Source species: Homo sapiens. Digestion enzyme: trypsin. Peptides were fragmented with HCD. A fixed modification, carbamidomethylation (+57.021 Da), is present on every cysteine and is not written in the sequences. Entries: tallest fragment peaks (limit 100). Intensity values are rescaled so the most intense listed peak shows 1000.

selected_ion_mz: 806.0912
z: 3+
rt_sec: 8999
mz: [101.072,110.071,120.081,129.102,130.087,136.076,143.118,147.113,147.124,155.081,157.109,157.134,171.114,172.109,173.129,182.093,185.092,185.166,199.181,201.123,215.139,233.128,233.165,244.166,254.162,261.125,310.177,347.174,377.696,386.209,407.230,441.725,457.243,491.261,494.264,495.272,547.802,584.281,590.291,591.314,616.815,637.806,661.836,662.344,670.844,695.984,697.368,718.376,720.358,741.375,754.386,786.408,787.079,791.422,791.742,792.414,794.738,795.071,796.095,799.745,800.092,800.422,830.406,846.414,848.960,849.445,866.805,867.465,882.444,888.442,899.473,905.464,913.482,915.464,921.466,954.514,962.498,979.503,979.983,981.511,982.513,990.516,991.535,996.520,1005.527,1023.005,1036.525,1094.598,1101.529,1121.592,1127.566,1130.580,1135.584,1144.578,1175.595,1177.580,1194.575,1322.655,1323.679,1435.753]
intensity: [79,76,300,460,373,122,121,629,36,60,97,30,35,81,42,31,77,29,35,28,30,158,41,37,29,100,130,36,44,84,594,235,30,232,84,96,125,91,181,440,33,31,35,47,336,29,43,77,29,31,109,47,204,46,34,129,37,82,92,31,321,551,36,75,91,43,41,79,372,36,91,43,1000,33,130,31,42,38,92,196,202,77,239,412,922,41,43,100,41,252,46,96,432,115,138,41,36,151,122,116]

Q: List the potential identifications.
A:
  RPSENLGQVLFGERIEPSPYK [very high]

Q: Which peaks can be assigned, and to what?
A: 101.072: immonium Q | 120.081: immonium F | 129.102: y1-H2O | 130.087: y1-NH3 | 136.076: immonium Y | 143.118: int LG-CO | 147.113: y1 | 171.114: int LG | 185.092: int PS | 233.128: int PY-CO | 254.162: b2 | 261.125: int PY | 310.177: y2 | 377.696: b7^2 | 407.230: y3 | 441.725: b8^2 | 491.261: b9^2 | 494.264: y4 | 495.272: y8^2 | 547.802: b10^2 | 584.281: b5 | 591.314: y5 | 661.836: y11^2 | 662.344: y11^2 isotope | 697.368: b6 | 718.376: y12^2 | 720.358: y6 | 754.386: b7 | 792.414: b14^2 | 800.092: prec-H2O^3 | 800.422: prec-NH3^3 | 848.960: b15^2 | 882.444: b8 | 913.482: b16^2 | 981.511: b9 | 982.513: b9 isotope | 996.520: b18-H2O^2 | 1005.527: b18^2 | 1094.598: b10 | 1121.592: y20-H2O^2 | 1130.580: y20^2 | 1135.584: b20^2 | 1175.595: y10 | 1435.753: y12

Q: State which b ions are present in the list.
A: b2, b5, b6, b7, b8, b9, b10, b14, b15, b16, b18 and b20.

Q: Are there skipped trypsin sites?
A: Count: 1. Location: after R14.

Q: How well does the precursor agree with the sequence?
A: Calculation gives m/z 806.0922, hence an error of -1.2 ppm.

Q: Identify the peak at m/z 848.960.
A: Ion: b15^2. m/z: 848.960. Corresponds to the first 15 residues (RPSENLGQVLFGERI), charge 2+.